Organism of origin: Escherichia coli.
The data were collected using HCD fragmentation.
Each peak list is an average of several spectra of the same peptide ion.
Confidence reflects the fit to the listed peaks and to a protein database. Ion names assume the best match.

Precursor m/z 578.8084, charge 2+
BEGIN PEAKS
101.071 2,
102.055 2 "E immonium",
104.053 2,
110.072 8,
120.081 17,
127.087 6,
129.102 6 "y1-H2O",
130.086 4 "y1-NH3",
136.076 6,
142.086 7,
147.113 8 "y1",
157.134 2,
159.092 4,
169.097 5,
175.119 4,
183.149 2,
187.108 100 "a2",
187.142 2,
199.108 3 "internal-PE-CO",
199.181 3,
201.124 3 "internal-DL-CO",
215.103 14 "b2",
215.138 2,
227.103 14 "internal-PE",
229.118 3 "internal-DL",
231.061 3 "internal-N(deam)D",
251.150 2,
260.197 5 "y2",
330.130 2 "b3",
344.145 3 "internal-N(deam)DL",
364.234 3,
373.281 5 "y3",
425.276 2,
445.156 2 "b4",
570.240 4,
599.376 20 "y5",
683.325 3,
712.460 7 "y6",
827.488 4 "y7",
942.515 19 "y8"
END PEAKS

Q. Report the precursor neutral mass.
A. It is 1155.602 Da, since (m/z − 1.00728) × 2 gives that value.

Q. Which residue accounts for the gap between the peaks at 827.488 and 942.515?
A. The residue matching the gap of 115.027 is asparagine (N) with deamidation, residue mass 115.027.

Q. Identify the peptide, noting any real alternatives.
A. DVN(deam)DLPELLK
Match confidence: 0.99

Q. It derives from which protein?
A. Inorganic pyrophosphatase (ppa, P0A7A9), residues 123 to 132.

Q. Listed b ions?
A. b2, b3 and b4.

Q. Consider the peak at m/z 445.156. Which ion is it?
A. The peak at m/z 445.156 is assigned to b4, which represents the first 4 residues (DVND), charge 1+.